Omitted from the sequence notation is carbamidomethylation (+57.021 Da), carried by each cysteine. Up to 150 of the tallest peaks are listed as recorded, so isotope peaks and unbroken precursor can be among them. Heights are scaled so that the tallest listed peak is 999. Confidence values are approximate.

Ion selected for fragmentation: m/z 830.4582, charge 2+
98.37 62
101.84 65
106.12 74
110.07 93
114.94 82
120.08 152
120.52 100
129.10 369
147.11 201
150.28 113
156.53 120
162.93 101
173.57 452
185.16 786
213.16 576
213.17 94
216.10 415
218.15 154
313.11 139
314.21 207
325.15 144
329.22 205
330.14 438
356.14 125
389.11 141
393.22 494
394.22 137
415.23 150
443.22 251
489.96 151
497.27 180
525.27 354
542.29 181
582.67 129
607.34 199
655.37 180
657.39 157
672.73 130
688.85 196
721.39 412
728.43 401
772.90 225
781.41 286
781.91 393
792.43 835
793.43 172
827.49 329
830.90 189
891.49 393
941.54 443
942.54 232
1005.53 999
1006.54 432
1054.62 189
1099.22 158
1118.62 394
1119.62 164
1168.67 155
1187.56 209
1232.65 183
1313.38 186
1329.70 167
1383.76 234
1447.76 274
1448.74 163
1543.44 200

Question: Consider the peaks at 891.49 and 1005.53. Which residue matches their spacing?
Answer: Here the gap is 114.04, a match for asparagine (N) with its residue mass of 114.04.

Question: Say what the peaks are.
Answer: 147.11 = y1, 393.22 = y3, 607.34 = y5, 721.39 = y6, 792.43 = y7, 891.49 = y8, 1005.53 = y9, 1118.62 = y10, 1232.65 = y11, 1447.76 = y13, 213.16 = b2, 314.21 = b3, 542.29 = b5, 655.37 = b6, 129.10 = y1-H2O, 329.22 = y3-CH4SO, 657.39 = y6-CH4SO, 728.43 = y7-CH4SO, 827.49 = y8-CH4SO, 941.54 = y9-CH4SO, 1054.62 = y10-CH4SO, 1168.67 = y11-CH4SO, 1383.76 = y13-CH4SO, 525.27 = b5-NH3, 185.16 = a2, 216.10 = internal TN, 330.14 = internal TNN, 443.22 = internal TNNL, 394.22 = y3 isotope, 793.43 = y7 isotope, 942.54 = y9-CH4SO isotope, 1006.54 = y9 isotope, 1119.62 = y10 isotope

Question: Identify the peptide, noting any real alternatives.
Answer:
* IVTNNLNVANTLM[Oxidation]VK (99%)